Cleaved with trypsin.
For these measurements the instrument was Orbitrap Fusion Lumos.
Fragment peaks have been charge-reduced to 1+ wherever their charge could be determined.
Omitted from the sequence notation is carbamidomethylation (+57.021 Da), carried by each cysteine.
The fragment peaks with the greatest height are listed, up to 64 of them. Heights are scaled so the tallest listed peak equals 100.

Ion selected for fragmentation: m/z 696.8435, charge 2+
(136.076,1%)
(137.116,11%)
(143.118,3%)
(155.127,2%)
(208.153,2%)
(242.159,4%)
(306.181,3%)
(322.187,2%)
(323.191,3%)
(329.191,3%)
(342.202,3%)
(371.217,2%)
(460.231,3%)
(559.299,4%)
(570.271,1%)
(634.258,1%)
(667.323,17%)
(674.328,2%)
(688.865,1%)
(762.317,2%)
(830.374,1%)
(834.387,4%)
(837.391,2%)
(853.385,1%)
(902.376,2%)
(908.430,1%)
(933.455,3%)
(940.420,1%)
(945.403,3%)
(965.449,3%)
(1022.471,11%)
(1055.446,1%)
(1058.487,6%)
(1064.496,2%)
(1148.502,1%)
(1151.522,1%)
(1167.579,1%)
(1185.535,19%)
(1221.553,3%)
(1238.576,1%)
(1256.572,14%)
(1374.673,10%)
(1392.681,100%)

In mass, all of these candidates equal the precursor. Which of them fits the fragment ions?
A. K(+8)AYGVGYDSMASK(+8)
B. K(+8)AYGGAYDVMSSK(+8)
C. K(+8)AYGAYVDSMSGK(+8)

Option B: K(+8)AYGGAYDVMSSK(+8). Matches among the b and y ions: 10 for A, 18 for B and 8 for C.

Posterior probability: 0.99
Assigned peaks: 155.127 -> y(1), 242.159 -> y(2), 329.191 -> y(3), 460.231 -> y(4), 559.299 -> y(5), 674.328 -> y(6), 837.391 -> y(7), 908.430 -> y(8), 965.449 -> y(9), 1022.471 -> y(10), 1185.535 -> y(11), 1256.572 -> y(12), 208.153 -> b(2), 371.217 -> b(3), 834.387 -> b(8), 933.455 -> b(9), 1064.496 -> b(10), 1151.522 -> b(11), 137.116 -> y(1)-H2O, 1392.681 -> precursor, 136.076 -> imm(Y)